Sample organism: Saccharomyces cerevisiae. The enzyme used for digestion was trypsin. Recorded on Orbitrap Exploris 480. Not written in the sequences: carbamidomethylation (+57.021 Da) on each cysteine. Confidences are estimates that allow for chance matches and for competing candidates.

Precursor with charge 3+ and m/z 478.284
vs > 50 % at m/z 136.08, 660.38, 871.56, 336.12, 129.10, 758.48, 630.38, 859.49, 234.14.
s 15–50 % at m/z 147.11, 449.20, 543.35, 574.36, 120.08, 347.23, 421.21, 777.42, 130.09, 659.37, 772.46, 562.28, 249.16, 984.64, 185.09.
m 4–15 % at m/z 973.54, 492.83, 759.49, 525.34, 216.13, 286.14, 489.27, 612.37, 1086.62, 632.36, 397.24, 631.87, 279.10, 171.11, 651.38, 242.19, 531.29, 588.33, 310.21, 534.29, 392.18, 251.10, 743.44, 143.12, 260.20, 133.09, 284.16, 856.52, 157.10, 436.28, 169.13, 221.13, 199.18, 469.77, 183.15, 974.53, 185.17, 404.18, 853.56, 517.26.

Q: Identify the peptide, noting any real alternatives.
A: IGDYILKSPVLSK
Confidence: high

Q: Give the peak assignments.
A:
- 147.11: y1
- 234.14: y2
- 347.23: y3
- 543.35: y5
- 630.38: y6
- 758.48: y7
- 871.56: y8
- 436.28: y8++
- 984.64: y9
- 492.83: y9++
- 574.36: y10++
- 631.87: y11++
- 660.38: y12++
- 171.11: b2
- 286.14: b3
- 449.20: b4
- 562.28: b5
- 1086.62: b10
- 129.10: y1-H2O
- 130.09: y1-NH3
- 216.13: y2-H2O
- 525.34: y5-H2O
- 612.37: y6-H2O
- 853.56: y8-H2O
- 651.38: y12-H2O++
- 143.12: a2
- 421.21: a4
- 534.29: a5
- 157.10: int. SP-CO
- 185.09: int. SP
- 242.19: int. LK
- 251.10: int. DY-CO
- 279.10: int. DY
- 284.16: int. SPV
- 310.21: int. PVL
- 336.12: int. GDY
- 392.18: int. DYI
- 397.24: int. SPVL
- 136.08: imm(Y)

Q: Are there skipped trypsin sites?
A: The sequence shows 1: after K7.

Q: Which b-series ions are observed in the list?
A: b2, b3, b4, b5 and b10.

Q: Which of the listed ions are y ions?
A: y1, y2, y3, y5, y6, y7, y8, y9, y10, y11 and y12.